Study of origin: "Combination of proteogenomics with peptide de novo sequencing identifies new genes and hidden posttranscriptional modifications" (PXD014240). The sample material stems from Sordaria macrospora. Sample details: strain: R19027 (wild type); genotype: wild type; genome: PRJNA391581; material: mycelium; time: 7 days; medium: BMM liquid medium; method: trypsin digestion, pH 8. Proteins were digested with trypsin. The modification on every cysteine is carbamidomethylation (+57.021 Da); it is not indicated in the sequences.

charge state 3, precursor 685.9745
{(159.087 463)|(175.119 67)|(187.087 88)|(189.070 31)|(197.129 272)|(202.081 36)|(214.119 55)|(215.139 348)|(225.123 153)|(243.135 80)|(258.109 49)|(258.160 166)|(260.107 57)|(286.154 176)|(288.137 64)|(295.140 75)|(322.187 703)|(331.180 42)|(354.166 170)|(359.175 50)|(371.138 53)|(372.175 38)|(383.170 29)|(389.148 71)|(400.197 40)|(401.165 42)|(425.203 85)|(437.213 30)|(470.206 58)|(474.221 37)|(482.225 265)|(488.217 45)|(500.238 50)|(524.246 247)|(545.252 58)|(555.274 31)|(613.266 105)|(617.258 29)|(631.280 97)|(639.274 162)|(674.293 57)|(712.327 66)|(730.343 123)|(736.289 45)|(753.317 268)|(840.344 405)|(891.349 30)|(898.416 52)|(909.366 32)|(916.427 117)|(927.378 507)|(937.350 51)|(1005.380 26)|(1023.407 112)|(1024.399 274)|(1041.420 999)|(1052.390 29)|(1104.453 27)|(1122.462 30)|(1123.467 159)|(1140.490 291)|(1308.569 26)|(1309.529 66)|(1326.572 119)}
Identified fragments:
175.119: y1
322.187: y2
437.213: y3
524.246: y4
639.274: y5
753.317: y6
840.344: y7
927.378: y8
1041.420: y9
1140.490: y10
1326.572: y11
243.135: b2
372.175: b3
500.238: b5
631.280: b6
730.343: b7
916.427: b8
736.289: y6-NH3
909.366: y8-H2O
1023.407: y9-H2O
1024.399: y9-NH3
1123.467: y10-NH3
1308.569: y11-H2O
1309.529: y11-NH3
225.123: b2-H2O
354.166: b3-H2O
425.203: b4-H2O
482.225: b5-H2O
613.266: b6-H2O
712.327: b7-H2O
898.416: b8-H2O
215.139: a2
189.070: internal GM
202.081: internal NS
214.119: internal VN
258.109: internal EAG
258.160: internal VW-CO
260.107: internal AGM
286.154: internal VW
288.137: internal GMV
359.175: internal AGMV
389.148: internal EAGM
400.197: internal WVN
Proposed peptides:
- EIEAGMVWVNSSNDSDFR | 99%
Modifications: none
Formula: C87H130N24O32S
Theoretical neutral mass: 2054.9004 Da
Error: +0.6 ppm
Explained intensity: 82%
Bond coverage: 15 of 17
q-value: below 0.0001
Source protein: aldehyde dehydrogenase (NAD(+)) (SMACR_06449, A0A8S8ZH80)
Neutral mass: 2054.902 Da
Residues whose order the peaks leave open: E1-I2, A4-G5